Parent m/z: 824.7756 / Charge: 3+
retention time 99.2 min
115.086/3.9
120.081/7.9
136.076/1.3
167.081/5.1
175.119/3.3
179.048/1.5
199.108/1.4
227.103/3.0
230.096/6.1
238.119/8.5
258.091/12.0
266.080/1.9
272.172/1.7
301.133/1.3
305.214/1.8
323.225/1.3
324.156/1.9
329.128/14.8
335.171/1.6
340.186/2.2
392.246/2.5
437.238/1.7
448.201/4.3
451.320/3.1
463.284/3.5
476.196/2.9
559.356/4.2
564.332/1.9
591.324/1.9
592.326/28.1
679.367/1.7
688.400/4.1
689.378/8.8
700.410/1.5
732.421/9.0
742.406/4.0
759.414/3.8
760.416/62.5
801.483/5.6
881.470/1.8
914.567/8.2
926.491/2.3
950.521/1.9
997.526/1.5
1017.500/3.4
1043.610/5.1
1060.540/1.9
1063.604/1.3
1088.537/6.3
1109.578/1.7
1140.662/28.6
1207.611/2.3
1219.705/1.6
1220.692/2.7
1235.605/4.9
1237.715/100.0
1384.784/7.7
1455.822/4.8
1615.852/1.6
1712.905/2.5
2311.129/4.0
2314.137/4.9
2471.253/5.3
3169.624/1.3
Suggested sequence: [TMTpro]-SAEPAPC[Carbamidomethyl]AFPPELLESLALR
Chance of being right: 0.99
Matched intensity: 85%; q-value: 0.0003; Protein: Protein KTI12 homolog (Kti12, Q5I0L7); Location: 192-211; Species: Rattus norvegicus; Neutral mass: 2471.305 Da
Labelled peaks:
1237.715  y11
760.416  b5
1140.662  y10
592.326  b3
329.128  int(APC[Carbamidomethyl])
258.091  int(PC[Carbamidomethyl])
732.421  a5
689.378  b4
914.567  y8
120.081  immonium F
1384.784  y12
1088.537  b8
230.096  int(PC[Carbamidomethyl]-CO)
801.483  y7
1043.610  y9
1235.605  b9
1455.822  y13
559.356  y5
688.400  y6
742.406  b5-H2O
463.284  b2
1017.500  b7
175.119  y1
227.103  int(EP)
476.196  int(PC[Carbamidomethyl]AF)
1220.692  y11-NH3
1712.905  y15
392.246  b1
1207.611  a9
340.186  int(PEL)
564.332  a3
324.156  int(PPE)
1060.540  a8
305.214  intact tag
679.367  int(PPELLE)
437.238  int(PPEL)
1615.852  y14
1219.705  y11-H2O
199.108  int(EP-CO)

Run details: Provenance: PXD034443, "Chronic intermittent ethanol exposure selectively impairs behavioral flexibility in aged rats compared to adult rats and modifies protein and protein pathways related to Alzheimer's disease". The sample originates from Rattus norvegicus. The sample: material: hippocampus; time: aged (70 weeks old at start); tmt mix: ethanol gavage and water gavage rats; fraction: 2. Digestion: trypsin. Source instrument: Q Exactive HF.